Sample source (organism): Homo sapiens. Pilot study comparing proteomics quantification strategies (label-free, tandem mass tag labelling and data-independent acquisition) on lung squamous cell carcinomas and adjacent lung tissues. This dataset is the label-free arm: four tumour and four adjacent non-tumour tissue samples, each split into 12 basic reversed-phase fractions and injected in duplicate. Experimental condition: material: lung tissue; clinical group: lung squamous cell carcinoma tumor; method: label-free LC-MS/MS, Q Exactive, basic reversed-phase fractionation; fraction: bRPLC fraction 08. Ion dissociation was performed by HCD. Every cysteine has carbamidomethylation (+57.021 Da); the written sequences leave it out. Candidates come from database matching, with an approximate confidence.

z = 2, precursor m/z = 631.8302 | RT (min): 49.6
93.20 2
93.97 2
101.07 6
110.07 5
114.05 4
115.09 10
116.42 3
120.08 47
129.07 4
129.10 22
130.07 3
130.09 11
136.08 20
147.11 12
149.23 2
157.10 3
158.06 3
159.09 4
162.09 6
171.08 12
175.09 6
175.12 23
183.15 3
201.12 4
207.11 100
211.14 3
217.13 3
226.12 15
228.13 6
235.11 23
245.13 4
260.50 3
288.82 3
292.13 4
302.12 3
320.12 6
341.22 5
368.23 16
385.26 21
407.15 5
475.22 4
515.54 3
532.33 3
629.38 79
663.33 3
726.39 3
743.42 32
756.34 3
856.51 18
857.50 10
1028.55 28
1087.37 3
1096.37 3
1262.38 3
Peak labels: 120.08 [imm(F)]; 175.12 [y1+]; 183.15 [internal-PL-CO]; 207.11 [a2+]; 211.14 [internal-PL]; 217.13 [internal-PF-CO]; 228.13 [internal-LN]; 235.11 [b2+]; 245.13 [internal-PF]; 292.13 [b3+]; 320.12 [internal-FGD]; 368.23 [y3-NH3+]; 385.26 [y3+]; 407.15 [b4+]; 532.33 [y4+]; 629.38 [y5+]; 726.39 [y6-NH3+]; 743.42 [y6+]; 856.51 [y7+]; 1028.55 [y9+]
Candidates:
1) SFGDLNPFPLR | confident, 99%
Modified residues: none | Molecular formula: C59H87N15O16 | Calculated monoisotopic mass: 1261.6455 Da | Mass error: +0.3 ppm | Intensity explained: 68% | Protein: TBC1 domain family member 2B (TBC1D2B, Q9UPU7) | Neutral mass: 1261.646 Da